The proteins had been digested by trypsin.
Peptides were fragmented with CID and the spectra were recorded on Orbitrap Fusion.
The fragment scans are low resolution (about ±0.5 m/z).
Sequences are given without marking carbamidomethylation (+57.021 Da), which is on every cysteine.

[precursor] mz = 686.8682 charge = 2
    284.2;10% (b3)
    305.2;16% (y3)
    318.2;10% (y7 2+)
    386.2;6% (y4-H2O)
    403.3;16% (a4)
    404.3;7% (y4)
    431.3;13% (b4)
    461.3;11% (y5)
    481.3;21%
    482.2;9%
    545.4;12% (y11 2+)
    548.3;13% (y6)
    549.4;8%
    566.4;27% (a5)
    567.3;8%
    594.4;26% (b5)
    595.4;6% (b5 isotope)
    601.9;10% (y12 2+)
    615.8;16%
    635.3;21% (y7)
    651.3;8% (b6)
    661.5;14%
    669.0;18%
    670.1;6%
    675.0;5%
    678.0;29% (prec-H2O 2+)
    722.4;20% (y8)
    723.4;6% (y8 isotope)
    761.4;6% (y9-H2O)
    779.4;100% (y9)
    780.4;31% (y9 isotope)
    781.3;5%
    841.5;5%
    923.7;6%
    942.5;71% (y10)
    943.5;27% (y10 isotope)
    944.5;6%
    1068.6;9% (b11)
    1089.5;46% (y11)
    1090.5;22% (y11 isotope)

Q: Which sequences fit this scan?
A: IGIFYGSSSGVTGK (0.99)

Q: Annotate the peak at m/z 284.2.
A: The annotation at m/z 284.2 is b3, which stands for the first 3 residues (IGI), charge 1+.

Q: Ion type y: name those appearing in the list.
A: y3, y4, y5, y6, y7, y8, y9, y10, y11 and y12.